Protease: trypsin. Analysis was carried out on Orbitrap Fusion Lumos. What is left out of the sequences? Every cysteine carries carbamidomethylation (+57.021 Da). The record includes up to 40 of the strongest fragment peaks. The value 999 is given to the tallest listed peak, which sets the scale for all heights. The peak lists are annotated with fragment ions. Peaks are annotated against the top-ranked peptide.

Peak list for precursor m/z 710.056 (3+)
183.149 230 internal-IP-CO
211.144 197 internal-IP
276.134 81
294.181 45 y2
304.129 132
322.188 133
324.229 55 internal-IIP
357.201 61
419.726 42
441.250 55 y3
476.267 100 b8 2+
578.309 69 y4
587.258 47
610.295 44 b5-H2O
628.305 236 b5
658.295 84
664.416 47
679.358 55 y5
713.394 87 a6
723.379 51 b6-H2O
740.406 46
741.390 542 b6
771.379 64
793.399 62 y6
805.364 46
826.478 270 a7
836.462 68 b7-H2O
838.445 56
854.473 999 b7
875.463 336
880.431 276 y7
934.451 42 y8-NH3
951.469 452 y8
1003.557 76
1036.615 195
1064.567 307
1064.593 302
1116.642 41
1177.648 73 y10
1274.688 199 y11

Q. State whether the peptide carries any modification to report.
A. The answer is no.

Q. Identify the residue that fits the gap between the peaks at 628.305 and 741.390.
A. Subtraction gives 113.085, which matches the residue mass of leucine or isoleucine (L/I) (113.084).

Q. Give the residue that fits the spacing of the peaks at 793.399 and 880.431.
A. The separation is 87.032, consistent with serine (S) at residue mass 87.032.

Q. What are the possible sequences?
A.
1) EINRDIIPIIASNTHFFK (99%)

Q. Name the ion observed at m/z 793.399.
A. The ion observed at m/z 793.399 is y6. It represents the last 6 residues (NTHFFK), charge 1+.

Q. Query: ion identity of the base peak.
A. m/z 854.473 is assigned as b7, that is, the first 7 residues (EINRDII), charge 1+.